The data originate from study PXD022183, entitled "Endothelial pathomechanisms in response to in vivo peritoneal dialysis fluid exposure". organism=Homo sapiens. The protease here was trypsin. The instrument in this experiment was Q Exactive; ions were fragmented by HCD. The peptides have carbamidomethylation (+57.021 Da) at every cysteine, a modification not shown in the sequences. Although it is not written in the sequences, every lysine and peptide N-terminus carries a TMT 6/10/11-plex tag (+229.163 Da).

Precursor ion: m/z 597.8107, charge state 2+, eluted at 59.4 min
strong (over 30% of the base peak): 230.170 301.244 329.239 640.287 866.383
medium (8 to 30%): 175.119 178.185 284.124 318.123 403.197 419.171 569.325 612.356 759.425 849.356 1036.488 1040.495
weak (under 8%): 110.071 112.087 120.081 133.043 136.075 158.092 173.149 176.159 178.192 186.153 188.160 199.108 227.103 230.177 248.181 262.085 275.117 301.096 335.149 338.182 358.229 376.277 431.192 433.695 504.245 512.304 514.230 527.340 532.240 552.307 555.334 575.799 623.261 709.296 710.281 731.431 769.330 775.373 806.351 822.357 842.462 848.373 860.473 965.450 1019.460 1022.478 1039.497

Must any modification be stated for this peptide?
No.

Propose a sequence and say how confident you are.
- VPEGFTCR, probability 0.99

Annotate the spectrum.
tag ion 230.170, y7+ 866.383, a1+ 301.244, b1+ 329.239, y5+ 640.287, y1+ 175.119, b4+ 612.356, y7-NH3+ 849.356, y2-NH3+ 318.123, internal-PEG 284.124, y3-NH3+ 419.171, b5+ 759.425, Imm-F 120.081, b3+ 555.334, y1-NH3+ 158.092, y6+ 769.330, y7-H2O+ 848.373, a5+ 731.431, internal-PE 227.103, internal-PEGF 431.192, internal-TC 262.085, Imm-C(cam) 133.043, y2+ 335.149, b6+ 860.473, internal-PE-CO 199.108, y7++ 433.695, Imm-R-NH3 112.087, b6-H2O+ 842.462, internal-PEGFT 532.240, y5-NH3+ 623.261, a3+ 527.340